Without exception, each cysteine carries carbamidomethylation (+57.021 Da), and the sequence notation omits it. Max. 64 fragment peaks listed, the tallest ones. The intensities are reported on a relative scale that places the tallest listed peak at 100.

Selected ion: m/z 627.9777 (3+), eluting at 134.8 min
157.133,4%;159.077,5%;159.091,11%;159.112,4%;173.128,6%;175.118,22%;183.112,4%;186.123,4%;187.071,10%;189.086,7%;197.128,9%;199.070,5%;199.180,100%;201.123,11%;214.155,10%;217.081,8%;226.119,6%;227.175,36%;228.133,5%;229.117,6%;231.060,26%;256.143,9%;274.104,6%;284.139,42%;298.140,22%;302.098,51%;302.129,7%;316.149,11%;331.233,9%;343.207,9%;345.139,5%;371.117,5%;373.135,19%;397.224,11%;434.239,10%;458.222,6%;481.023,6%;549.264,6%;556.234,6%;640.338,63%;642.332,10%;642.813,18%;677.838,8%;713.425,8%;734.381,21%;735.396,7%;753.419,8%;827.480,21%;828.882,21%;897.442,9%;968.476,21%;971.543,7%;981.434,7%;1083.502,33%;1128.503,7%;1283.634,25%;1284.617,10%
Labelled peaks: y3 = 434.239 | y4 = 549.264 | y6 = 734.381 | y7 = 897.442 | y8 = 968.476 | y9 = 1083.502 | y11 = 1283.634 | y12^2 = 677.838 | b2 = 227.175 | a2 = 199.180 | int(SLD-H2O) = 298.140 | int(DDA) = 302.098 | int(SLD) = 316.149 | int(DAAS) = 345.139 | int(DDAA) = 373.135 | Imm-W = 159.091
Likeliest peptide: LLDDAASLDAYGKDWTK
Confidence in the match: 99%
Mods: none; Mass error: -2.3 ppm; Explained intensity: 46%; Cleavages seen: 9 of 16; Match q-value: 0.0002; Protein match: D-2-hydroxyglutarate dehydrogenase (PA0317, Q9I6H4); Precursor neutral mass: 1880.911 Da; Order not shown by the fragments: D3-A5, S7-L8, G12-K13, W15-K17

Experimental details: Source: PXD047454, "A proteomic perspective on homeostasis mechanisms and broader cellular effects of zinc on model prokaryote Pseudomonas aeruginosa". The sample was taken from Pseudomonas aeruginosa PAO1. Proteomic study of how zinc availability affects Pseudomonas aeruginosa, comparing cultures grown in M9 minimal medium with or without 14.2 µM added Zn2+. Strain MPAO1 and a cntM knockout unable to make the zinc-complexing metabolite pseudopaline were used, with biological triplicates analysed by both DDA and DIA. The sample: material: cells; medium: M9 minimal medium; time: 16 h (mid-log phase). Digestion was done with trypsin. Which instrument? Q Exactive.